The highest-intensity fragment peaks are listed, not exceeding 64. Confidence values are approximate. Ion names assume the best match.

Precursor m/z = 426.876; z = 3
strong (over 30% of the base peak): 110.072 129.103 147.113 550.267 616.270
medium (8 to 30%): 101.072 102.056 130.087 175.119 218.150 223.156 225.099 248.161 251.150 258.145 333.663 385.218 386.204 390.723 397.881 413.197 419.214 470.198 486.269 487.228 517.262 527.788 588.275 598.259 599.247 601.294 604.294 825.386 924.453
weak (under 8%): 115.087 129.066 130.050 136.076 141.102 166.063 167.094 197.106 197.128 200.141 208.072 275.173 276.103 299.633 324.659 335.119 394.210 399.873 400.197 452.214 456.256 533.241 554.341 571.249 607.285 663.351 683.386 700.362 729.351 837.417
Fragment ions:
y1-H2O: 129.103
b5: 616.270
y1: 147.113
y4: 550.267
y1-NH3: 130.087
imm. E: 102.056
y4-CH4SO: 486.269
y3-H2O: 385.218
y3-NH3: 386.204
a5: 588.275
b4-NH3: 470.198
b5-NH3: 599.247
a1: 101.072
y2-NH3: 258.145
b5-H2O: 598.259
b4: 487.228
b6: 729.351
y5: 663.351
b3: 400.197
y4-NH3: 533.241
b5-H2O 2+: 299.633
y2: 275.173
Rank 1: QRDSEIM[Oxidation]QQK
Conf.: 0.99
Mods: oxidation on M7; Theoretical neutral mass: 1277.6034 Da; Cleavages seen: 6 of 9

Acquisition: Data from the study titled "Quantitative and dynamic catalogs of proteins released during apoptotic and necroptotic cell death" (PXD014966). Organism(s): Homo sapiens. Sample details: treatment: vehicle (DMSO); time: 7 h; method: label-free. Proteins were proteolysed with trypsin. For these spectra the fragmentation method was HCD.